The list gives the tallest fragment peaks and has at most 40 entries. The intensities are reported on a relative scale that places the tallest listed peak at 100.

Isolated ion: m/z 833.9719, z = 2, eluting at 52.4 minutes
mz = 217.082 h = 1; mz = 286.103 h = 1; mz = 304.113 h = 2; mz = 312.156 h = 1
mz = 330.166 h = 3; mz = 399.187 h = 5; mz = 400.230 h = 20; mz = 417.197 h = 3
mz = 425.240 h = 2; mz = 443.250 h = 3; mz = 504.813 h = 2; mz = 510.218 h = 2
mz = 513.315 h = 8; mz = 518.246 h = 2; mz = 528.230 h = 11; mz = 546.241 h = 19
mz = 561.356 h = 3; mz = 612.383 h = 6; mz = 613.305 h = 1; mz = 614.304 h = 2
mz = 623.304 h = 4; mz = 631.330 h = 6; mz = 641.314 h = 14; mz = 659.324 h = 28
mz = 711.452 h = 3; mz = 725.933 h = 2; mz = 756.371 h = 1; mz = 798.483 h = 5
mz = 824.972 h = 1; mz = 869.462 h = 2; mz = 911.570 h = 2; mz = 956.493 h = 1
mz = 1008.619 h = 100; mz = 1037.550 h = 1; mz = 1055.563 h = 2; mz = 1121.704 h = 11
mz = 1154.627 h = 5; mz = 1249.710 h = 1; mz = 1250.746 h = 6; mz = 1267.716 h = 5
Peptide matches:
* SESLEIPISVVLPQR, probability 0.99
PTMs: none
Molecular formula: C74H127N19O24
Precursor mass error: -0.5 ppm
Observed mass: 1665.929 Da
Residues whose order the peaks leave open: S1-E2, P13-R15
Fragment ions:
1008.619	y9
659.324	b6
400.230	y3
546.241	b5
641.314	b6-H2O
528.230	b5-H2O
1121.704	y10
513.315	y4
1250.746	y11
631.330	a6
612.383	y5
798.483	y7
1267.716	b12
1154.627	b11
399.187	b4-H2O
330.166	int. ESL
443.250	int. SLEI
711.452	y6
561.356	y10^2+
417.197	b4
304.113	b3
504.813	y9^2+
869.462	b8
725.933	y13^2+
518.246	a5
1055.563	b10
911.570	y8
217.082	b2
286.103	b3-H2O
824.972	precursor-H2O^2+
1037.550	b10-H2O
312.156	int. ESL-H2O
956.493	b9
1249.710	b12-H2O
756.371	b7

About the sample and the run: Experimental condition: run type: standard. MS2 fragmentation method: HCD. No biological sample was used; the peptides were synthesised.